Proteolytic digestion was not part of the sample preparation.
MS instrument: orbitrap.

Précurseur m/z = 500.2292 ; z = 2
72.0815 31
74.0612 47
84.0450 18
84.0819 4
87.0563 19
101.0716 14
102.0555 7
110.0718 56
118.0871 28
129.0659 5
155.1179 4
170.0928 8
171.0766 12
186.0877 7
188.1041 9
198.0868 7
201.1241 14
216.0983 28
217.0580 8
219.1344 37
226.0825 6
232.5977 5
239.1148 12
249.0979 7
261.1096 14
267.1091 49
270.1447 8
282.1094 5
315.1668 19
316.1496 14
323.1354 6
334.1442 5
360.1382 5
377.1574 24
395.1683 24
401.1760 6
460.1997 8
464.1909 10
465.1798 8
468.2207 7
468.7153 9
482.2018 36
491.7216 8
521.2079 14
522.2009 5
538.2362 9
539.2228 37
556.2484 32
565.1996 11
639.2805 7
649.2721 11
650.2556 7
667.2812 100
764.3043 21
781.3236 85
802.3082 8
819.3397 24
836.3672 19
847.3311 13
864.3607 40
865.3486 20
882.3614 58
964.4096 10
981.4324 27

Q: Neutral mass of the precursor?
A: The value is 998.444 Da, the product of (m/z − 1.00728) and 2.

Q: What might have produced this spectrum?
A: HEQSGQNTV
Confidence: confident, 99%

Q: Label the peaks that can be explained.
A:
imm(V) 72.0815
imm(T) 74.0612
imm(E-H2O) 84.0450
imm(N) 87.0563
imm(Q) 101.0716
imm(E) 102.0555
imm(H) 110.0718
y1 118.0871
GQ internal 186.0877
QS-CO internal 188.1041
QS-H2O internal 198.0868
y2-H2O 201.1241
QS internal 216.0983
y2 219.1344
b4-H2O 2+ 232.5977
a2 239.1148
b2-H2O 249.0979
b5-H2O 2+ 261.1096
b2 267.1091
y3-H2O 315.1668
y3-NH3 316.1496
b6 2+ 334.1442
b3-H2O 377.1574
b3 395.1683
QSGQ internal 401.1760
b4-H2O 464.1909
b4 482.2018
b5-H2O 521.2079
b5-NH3 522.2009
b5 539.2228
b6-H2O 649.2721
b6-NH3 650.2556
b6 667.2812
b7-NH3 764.3043
b7 781.3236
b8-H2O 864.3607
b8-NH3 865.3486

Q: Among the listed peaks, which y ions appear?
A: y1 and y2.